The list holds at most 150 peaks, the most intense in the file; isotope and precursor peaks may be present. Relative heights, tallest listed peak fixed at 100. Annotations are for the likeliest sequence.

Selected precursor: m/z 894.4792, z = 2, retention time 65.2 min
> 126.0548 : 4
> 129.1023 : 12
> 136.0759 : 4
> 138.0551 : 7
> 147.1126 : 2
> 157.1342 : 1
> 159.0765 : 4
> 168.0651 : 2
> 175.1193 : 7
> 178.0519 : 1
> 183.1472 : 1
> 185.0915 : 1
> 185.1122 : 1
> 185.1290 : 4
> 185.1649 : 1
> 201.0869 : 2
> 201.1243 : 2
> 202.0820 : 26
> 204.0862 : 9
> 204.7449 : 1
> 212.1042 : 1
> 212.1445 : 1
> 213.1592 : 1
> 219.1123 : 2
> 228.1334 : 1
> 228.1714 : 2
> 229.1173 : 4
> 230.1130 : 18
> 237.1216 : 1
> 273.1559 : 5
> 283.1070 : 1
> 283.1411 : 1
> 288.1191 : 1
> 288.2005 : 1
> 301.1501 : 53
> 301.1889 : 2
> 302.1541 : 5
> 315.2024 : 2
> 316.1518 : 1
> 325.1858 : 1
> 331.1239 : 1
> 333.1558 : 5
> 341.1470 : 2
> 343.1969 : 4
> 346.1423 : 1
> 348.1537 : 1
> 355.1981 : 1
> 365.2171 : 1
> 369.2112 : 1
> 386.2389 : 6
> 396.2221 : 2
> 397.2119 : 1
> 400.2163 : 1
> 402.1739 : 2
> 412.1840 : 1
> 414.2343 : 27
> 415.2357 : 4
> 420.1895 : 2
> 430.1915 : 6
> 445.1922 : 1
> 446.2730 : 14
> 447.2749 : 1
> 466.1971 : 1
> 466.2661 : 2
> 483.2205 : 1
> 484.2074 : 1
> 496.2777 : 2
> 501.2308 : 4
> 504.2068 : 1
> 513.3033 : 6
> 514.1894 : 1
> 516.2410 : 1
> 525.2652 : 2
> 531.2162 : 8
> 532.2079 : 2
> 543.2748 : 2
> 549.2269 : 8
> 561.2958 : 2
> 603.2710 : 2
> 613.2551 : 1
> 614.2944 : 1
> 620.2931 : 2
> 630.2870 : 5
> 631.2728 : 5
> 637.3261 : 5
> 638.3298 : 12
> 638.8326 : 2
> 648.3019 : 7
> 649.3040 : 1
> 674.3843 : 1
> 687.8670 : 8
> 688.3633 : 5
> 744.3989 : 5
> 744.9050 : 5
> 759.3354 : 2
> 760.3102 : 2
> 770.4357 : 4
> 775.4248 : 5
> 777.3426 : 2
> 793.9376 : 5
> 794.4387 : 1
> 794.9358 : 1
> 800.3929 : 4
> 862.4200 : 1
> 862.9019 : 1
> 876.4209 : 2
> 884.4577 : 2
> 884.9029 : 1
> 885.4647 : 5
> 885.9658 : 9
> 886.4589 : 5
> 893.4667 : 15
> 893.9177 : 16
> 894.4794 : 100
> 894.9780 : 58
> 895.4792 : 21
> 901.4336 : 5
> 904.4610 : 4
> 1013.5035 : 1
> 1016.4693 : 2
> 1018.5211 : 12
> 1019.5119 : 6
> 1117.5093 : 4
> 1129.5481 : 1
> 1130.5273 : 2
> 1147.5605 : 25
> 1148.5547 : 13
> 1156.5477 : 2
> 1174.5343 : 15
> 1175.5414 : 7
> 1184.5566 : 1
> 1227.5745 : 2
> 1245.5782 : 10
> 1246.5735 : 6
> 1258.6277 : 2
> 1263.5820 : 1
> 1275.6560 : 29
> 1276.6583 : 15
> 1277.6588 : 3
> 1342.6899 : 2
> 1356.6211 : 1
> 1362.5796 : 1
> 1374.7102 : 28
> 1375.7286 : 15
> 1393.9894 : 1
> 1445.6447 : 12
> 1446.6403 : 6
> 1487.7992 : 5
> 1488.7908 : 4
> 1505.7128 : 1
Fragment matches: 157.13 -> int(AL-CO), 175.12 -> y1, 185.13 -> int(AL), 185.16 -> int(VI-CO), 201.12 -> int(LD-CO), 202.08 -> b2, 213.16 -> int(VI), 228.17 -> int(VK), 229.12 -> int(LD), 273.16 -> a3, 283.14 -> b3-H2O, 288.20 -> y2, 301.15 -> b3, 302.15 -> b3 isotope, 316.15 -> int(LDS), 386.24 -> a4, 396.22 -> b4-H2O, 397.21 -> b4-NH3, 414.23 -> b4, 415.24 -> b4 isotope, 446.27 -> y4, 447.27 -> y4 isotope, 496.28 -> b5-NH3, 501.23 -> int(KENE), 513.30 -> b5, 561.30 -> y5, 638.33 -> y11 2+, 638.83 -> y11 2+ isotope, 674.38 -> y6, 687.87 -> y12 2+, 688.36 -> y12 2+ isotope, 744.40 -> y13 2+, 744.91 -> y13 2+ isotope, 770.44 -> b7, 775.42 -> y7, 793.94 -> y14 2+, 794.44 -> y14 2+ isotope, 794.94 -> y14 2+ 2nd isotope, 885.46 -> parent-H2O 2+, 885.97 -> parent-NH3 2+, 894.48 -> parent 2+, 894.98 -> parent 2+ isotope, 895.48 -> parent 2+ 2nd isotope, 904.46 -> y8, 1018.52 -> y9, 1129.55 -> y10-H2O, 1130.53 -> y10-NH3, 1147.56 -> y10, 1148.55 -> y10 isotope, 1258.63 -> y11-NH3, 1275.66 -> y11, 1276.66 -> y11 isotope, 1277.66 -> y11 2nd isotope, 1342.69 -> b12, 1374.71 -> y12, 1487.80 -> y13, 1488.79 -> y13 isotope
Ranking:
- SNVIVKENETLDSALR [99%]
Formula: C75H130N22O28 | Calculated mass: 1786.9425 Da | Precursor mass error: +0.8 ppm | Explained intensity: 64% | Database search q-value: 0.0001 | Measured neutral mass: 1786.944 Da
Another precursor seems to contribute: SAAIAEAGTDTYGNTFAK (2+), giving 147.11 -> y1, 159.08 -> b2, 230.11 -> b3, 343.20 -> b4, 365.22 -> y3, 466.27 -> y4, 543.27 -> b6, 637.33 -> y6, 800.39 -> y7, 1016.47 -> y9, 1117.51 -> y10, 1174.53 -> y11, 1245.58 -> y12, 1445.64 -> y14

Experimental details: Enzyme: trypsin.